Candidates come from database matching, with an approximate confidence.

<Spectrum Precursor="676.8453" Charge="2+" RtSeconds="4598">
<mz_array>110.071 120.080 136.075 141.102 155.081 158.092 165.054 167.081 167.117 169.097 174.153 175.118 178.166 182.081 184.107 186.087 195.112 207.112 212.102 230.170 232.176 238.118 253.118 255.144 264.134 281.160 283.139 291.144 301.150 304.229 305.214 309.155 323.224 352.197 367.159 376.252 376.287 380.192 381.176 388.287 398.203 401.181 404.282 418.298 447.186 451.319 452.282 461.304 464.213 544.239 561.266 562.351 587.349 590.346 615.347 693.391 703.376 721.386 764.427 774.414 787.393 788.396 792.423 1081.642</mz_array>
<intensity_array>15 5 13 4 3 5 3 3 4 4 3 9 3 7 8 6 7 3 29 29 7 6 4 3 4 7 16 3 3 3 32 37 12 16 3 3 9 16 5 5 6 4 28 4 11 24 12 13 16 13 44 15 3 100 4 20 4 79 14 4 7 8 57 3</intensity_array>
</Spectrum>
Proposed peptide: (tmtpro)-VGEMAPPNAY
Est. probability: 99%
Formula: C54[13C]7H94N12[15N]2O18S; Protein: Dolichyl-diphosphooligosaccharide--protein glycosyltransferase 48 kDa subunit (Ddost, O54734); Residues: 301-310; Taxon: Mus musculus; Specificity: one end was not made by the enzyme; Order not shown by the fragments: none
Assigned peaks: 182.081 (y1+), 253.118 (y2+), 367.159 (y3+), 464.213 (y4+), 561.266 (y5+), 404.282 (b1+), 461.304 (b2+), 590.346 (b3+), 721.386 (b4+), 792.423 (b5+), 447.186 (y4-NH3+), 544.239 (y5-NH3+), 703.376 (b4-H2O+), 774.414 (b5-H2O+), 376.287 (a1+), 562.351 (a3+), 693.391 (a4+), 764.427 (a5+), 141.102 (internal-AP-CO), 158.092 (internal-NA-CO), 167.117 (internal-PP-CO), 169.097 (internal-AP), 184.107 (internal-PN-CO), 186.087 (internal-NA), 195.112 (internal-PP), 212.102 (internal-PN), 283.139 (internal-PNA), 309.155 (internal-PPN), 380.192 (internal-APPN), 136.075 (Y immonium), 305.214 (tag ion)

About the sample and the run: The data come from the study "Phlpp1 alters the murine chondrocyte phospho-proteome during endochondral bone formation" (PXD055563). This sample is of Mus musculus origin. Recorded for this sample: material: chondrocytes; extract: total protein (unenriched); fraction: 10. Digestion enzyme: trypsin. Which instrument? Orbitrap Fusion Lumos.